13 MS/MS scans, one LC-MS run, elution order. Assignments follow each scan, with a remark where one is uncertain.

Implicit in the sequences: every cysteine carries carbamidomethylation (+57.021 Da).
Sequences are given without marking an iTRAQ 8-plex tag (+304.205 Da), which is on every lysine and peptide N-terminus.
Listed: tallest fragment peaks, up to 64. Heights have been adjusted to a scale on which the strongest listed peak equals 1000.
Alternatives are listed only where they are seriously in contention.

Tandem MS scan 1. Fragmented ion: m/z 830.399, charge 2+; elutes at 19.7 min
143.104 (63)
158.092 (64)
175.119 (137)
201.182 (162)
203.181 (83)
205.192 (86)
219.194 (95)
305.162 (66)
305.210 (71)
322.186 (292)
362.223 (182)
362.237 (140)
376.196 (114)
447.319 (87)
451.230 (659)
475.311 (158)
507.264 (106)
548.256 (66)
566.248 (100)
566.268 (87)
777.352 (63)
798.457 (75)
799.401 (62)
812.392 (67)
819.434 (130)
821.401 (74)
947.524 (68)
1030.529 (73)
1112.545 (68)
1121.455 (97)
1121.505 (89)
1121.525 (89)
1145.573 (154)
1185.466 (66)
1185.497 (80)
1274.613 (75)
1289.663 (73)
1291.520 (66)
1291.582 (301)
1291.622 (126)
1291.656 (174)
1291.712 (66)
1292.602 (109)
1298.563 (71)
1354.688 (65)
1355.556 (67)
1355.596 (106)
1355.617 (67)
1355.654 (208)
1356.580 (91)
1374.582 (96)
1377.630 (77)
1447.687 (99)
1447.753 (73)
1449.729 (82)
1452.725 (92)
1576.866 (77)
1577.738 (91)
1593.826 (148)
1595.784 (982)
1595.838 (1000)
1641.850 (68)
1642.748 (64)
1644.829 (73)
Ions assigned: 451.230 is y3 | 322.186 is y2 | 175.119 is y1 | 566.248 is y4 | 821.401 is prec-H2O²⁺ | 305.162 is y2-NH3 | 548.256 is y4-H2O | 158.092 is y1-NH3
Sequence: ECGSVSAVDEFR
Estimated confidence: 0.70
Next best: GISQEQM[Oxidation]NEFR selected as M+1 (confidence 0.10); something unlisted (confidence 0.20)

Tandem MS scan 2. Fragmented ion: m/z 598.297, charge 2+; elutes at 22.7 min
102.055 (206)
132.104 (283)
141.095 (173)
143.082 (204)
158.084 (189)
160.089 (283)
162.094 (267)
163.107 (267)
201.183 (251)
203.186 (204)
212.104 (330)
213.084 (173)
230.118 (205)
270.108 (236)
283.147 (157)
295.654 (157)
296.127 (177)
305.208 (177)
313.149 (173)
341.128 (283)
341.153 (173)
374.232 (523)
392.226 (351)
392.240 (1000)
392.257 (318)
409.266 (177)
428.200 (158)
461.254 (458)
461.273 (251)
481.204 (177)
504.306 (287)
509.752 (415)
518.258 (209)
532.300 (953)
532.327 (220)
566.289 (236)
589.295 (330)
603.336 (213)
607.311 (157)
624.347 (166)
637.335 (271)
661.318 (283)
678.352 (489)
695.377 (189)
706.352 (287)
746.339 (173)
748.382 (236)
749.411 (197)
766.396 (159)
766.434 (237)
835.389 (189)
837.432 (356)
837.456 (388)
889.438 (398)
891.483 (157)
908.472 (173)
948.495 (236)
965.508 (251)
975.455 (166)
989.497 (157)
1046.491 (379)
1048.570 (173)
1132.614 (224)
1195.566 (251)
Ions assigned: none
Sequence: none found

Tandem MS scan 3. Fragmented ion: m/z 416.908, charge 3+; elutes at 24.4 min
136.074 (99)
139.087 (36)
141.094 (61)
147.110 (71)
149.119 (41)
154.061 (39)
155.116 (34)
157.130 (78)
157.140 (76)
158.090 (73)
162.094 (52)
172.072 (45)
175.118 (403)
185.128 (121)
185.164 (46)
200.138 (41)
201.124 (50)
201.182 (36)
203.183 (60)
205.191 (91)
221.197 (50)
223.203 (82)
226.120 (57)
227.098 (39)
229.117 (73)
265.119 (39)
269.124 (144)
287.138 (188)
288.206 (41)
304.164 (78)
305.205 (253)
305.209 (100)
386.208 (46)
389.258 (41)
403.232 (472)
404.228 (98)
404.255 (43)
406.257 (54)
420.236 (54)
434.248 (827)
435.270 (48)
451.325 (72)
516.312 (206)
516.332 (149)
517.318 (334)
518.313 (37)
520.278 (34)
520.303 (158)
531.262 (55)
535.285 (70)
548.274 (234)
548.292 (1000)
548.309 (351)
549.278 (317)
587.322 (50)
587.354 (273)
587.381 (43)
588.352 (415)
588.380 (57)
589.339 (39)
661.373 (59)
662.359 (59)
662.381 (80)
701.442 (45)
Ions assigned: 548.292 is b2 | 434.248 is b1 | 403.232 is y3 | 588.352 is y5 iso1 | 175.118 is y1 | 517.318 is y4 iso1 | 587.354 is y5 | 516.312 is y4 | 287.138 is y2-NH3 | 520.303 is a2 | 185.128 is internal-IA | 662.381 is b3 iso1 | 304.164 is y2 | 158.090 is y1-NH3 | 229.117 is internal-VE | 661.373 is b3 | 531.262 is b2-NH3 | 406.257 is a1 | 201.124 is internal-VE-CO | 386.208 is y3-NH3
Sequence: ENIAIVER selected as M+1
Estimated confidence: 0.90
Backbone bonds with an ion: 7 of 7

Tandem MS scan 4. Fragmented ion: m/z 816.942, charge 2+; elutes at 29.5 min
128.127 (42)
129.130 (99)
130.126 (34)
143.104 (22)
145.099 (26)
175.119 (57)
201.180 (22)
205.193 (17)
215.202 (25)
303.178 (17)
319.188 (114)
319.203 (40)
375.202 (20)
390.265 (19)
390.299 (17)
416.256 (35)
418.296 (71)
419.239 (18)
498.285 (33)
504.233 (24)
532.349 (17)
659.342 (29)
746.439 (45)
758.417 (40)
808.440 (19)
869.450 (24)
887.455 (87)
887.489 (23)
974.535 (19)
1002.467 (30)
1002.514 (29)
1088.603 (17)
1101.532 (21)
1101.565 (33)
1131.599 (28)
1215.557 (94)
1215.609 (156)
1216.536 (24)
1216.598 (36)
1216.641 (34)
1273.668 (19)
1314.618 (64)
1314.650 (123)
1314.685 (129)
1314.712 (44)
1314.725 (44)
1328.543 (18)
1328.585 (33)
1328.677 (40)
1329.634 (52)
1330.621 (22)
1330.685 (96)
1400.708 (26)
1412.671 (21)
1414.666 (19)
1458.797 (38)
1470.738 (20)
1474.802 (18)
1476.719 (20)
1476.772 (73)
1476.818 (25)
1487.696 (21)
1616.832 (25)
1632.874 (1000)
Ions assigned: none
Sequence: not identified

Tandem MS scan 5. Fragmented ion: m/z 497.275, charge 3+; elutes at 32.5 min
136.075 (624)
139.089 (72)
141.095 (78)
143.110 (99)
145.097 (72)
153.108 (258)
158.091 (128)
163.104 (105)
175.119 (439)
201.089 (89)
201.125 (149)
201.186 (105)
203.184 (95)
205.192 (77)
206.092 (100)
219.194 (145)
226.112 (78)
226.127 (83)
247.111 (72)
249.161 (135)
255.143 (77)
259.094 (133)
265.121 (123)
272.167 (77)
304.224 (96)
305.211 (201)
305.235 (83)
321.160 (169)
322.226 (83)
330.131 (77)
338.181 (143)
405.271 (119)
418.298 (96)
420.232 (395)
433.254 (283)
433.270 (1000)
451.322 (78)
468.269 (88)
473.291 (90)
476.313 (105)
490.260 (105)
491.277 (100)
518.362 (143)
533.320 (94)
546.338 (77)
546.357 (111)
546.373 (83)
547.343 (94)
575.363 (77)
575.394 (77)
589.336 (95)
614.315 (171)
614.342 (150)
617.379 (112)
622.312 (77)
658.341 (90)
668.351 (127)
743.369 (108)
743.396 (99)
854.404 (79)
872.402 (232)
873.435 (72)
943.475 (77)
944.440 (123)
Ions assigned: 175.119 is y1 | 305.211 is intact tag | 158.091 is y1-NH3 | 491.277 is prec-H2O³⁺ | 743.396 is y6 | 547.343 is b2 | 658.341 is b9²⁺ | 255.143 is y2-NH3 | 272.167 is y2 | 943.475 is y8
Sequence: EIAERMPSPR
Estimated confidence: 0.25
Next best: something unlisted (confidence 0.75)

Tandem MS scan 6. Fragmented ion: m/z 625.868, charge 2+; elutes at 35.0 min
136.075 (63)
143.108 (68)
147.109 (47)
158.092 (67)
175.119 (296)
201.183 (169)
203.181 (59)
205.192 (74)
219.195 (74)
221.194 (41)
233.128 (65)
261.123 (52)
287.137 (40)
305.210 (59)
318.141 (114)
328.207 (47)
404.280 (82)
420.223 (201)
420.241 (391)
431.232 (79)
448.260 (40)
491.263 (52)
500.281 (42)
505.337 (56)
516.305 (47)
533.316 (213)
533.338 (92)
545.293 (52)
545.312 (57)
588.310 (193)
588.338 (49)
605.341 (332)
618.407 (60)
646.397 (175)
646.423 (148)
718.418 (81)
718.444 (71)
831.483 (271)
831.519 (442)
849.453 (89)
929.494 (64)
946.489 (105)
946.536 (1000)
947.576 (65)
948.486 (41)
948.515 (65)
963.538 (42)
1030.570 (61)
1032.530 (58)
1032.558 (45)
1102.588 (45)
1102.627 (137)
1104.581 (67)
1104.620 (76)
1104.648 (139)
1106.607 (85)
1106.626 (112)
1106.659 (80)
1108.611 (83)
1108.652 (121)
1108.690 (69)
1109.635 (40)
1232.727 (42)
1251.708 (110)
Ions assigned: 831.519 is y7 | 420.241 is b1 | 605.341 is y5 | 175.119 is y1 | 533.316 is b2 | 588.310 is y5-NH3 | 646.397 is b3 | 318.141 is internal-PYG | 718.418 is y6 | 158.092 is y1-NH3 | 136.075 is imm. Y | 618.407 is a3 | 305.210 is intact tag | 505.337 is a2 | 491.263 is y4-NH3 | 963.538 is b6
Sequence: DLLPYGLR
Estimated confidence: 0.65
Next best: something unlisted (confidence 0.35)

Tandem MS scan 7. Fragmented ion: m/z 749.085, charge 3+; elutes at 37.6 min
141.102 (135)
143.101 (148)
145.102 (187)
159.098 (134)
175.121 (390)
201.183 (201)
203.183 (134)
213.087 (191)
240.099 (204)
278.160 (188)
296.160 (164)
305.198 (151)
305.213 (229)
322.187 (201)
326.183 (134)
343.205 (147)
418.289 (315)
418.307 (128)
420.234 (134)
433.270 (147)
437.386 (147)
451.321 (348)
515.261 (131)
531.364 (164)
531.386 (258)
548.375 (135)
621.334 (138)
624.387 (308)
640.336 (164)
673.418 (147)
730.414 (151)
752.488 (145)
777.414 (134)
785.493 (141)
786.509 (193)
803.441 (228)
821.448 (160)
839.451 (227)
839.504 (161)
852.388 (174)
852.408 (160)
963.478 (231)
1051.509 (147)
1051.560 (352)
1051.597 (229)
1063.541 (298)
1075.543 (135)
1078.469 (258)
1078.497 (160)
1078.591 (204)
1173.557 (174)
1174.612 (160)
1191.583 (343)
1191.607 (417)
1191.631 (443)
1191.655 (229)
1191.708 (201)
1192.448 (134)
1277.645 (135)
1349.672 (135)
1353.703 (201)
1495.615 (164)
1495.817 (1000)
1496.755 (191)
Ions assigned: 175.121 is y1 | 1051.560 is y10 | 418.289 is b1 | 624.387 is y6 | 531.386 is b2 | 305.213 is intact tag | 786.509 is b5 | 821.448 is y8-H2O | 730.414 is y14²⁺ | 343.205 is y3 | 326.183 is y3-NH3 | 420.234 is y8²⁺
Sequence: LLPSAPPTLPDSQPALPAR
Estimated confidence: 0.70
Next best: something unlisted (confidence 0.30)

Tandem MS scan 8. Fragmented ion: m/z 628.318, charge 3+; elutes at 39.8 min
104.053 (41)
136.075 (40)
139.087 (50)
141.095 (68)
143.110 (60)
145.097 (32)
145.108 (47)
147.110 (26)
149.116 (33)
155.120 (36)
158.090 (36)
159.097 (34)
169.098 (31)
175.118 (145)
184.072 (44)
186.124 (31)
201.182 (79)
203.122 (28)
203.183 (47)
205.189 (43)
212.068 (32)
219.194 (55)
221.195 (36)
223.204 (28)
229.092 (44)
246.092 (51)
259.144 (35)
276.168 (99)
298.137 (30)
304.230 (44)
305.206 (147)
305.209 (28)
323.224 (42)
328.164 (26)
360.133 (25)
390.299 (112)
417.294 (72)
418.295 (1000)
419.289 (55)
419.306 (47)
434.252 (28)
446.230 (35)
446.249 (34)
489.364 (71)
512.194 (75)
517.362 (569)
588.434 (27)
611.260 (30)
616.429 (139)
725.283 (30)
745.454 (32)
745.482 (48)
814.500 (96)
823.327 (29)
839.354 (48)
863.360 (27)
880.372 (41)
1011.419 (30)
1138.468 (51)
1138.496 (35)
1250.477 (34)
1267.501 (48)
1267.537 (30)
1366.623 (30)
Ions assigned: none
Sequence: no reliable match

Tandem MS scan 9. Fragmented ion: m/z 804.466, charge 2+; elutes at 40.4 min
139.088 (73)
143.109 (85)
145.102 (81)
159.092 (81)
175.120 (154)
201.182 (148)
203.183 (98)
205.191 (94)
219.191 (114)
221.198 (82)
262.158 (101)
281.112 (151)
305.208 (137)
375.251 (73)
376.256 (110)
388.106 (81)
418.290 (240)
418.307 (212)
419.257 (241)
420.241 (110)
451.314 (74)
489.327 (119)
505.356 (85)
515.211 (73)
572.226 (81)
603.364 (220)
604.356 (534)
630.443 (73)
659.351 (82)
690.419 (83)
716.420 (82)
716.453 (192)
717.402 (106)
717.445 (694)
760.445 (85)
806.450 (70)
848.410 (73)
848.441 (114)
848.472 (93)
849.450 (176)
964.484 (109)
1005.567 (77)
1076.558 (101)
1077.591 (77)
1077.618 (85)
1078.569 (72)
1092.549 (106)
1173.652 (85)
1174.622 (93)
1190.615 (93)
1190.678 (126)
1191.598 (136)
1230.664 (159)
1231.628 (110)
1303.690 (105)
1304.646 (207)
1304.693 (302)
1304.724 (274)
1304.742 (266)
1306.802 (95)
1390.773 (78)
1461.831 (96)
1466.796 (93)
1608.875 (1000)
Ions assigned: none
Sequence: no reliable match

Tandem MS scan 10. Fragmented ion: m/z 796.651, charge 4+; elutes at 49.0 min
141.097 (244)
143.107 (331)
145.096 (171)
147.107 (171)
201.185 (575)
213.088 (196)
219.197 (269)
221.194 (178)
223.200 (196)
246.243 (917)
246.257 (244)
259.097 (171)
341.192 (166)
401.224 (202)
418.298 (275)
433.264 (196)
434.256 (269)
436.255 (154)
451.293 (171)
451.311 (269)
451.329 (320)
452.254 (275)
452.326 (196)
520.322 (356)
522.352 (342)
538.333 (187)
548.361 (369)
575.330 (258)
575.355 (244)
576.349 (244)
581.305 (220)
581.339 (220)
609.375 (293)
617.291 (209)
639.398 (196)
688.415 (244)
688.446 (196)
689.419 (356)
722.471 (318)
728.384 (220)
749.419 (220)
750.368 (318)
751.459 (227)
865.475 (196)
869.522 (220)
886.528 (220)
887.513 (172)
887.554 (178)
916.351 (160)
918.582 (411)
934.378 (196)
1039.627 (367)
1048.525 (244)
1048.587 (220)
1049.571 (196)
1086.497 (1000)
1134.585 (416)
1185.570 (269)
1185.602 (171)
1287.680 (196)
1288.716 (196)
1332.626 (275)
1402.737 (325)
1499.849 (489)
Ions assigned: 1086.497 is b6 | 918.582 is y6 | 522.352 is y2 | 722.471 is y4 | 609.375 is y3 | 1332.626 is b8 | 434.256 is b1 | 451.311 is y1 | 1185.570 is b7 | 728.384 is b3 | 451.293 is y6-NH3²⁺
Sequence: EFFQDDVFPDTAM[Oxidation]SWEPVLSAK
Estimated confidence: 0.90
Backbone bonds with an ion: 10 of 21

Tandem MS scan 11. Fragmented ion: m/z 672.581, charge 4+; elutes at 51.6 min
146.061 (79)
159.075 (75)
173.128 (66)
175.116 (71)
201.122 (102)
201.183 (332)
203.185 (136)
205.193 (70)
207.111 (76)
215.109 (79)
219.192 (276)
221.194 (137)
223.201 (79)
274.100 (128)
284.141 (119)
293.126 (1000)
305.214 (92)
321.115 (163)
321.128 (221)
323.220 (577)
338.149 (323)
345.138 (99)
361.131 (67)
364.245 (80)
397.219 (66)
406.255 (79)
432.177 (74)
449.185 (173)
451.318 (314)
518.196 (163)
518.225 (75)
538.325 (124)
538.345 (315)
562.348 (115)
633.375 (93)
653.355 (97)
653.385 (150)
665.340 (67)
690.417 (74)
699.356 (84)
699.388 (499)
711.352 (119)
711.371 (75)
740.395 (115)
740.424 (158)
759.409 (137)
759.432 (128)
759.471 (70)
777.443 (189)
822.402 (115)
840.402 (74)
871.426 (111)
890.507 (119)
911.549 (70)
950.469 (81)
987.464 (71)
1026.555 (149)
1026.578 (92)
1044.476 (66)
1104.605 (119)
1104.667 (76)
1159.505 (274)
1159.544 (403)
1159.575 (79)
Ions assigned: none
Sequence: no reliable match

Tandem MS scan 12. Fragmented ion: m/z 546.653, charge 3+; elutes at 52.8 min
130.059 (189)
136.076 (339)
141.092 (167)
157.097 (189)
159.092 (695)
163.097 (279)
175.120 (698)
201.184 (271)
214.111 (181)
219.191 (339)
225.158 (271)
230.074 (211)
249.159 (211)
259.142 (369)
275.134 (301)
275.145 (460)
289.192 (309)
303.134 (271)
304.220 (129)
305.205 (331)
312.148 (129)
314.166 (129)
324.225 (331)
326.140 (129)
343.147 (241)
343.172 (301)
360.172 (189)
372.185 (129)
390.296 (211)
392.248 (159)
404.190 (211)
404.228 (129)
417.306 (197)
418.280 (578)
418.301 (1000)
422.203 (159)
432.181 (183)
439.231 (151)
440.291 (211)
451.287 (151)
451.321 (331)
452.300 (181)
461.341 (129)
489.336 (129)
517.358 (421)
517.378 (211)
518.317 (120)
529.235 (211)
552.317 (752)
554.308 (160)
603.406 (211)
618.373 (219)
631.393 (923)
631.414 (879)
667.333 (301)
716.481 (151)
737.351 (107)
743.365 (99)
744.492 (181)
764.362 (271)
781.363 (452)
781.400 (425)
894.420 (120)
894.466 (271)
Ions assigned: none
Sequence: unidentified

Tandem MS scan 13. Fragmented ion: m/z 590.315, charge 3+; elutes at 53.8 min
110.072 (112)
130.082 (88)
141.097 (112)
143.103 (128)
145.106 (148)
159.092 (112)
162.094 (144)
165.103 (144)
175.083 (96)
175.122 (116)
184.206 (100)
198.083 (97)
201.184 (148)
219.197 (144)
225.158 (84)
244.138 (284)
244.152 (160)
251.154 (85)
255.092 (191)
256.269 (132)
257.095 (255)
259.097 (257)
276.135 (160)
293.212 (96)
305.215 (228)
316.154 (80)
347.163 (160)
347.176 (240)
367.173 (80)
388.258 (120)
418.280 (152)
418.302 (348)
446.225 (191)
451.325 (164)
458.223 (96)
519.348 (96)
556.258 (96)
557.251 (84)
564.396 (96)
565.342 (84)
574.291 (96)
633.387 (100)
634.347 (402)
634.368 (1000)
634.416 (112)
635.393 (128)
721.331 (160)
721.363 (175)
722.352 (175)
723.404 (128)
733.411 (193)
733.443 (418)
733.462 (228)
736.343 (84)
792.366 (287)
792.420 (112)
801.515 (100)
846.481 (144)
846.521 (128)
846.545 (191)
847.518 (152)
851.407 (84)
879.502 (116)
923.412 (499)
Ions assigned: none
Sequence: none found

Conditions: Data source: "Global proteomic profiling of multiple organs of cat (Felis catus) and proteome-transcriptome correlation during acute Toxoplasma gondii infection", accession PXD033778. Material from Felis catus was analysed. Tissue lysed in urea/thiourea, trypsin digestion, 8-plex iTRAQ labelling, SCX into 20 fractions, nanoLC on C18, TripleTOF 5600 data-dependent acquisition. Conditions of this sample: time: 7 days post-infection. Protease: trypsin. The instrument in this experiment was TripleTOF 5600.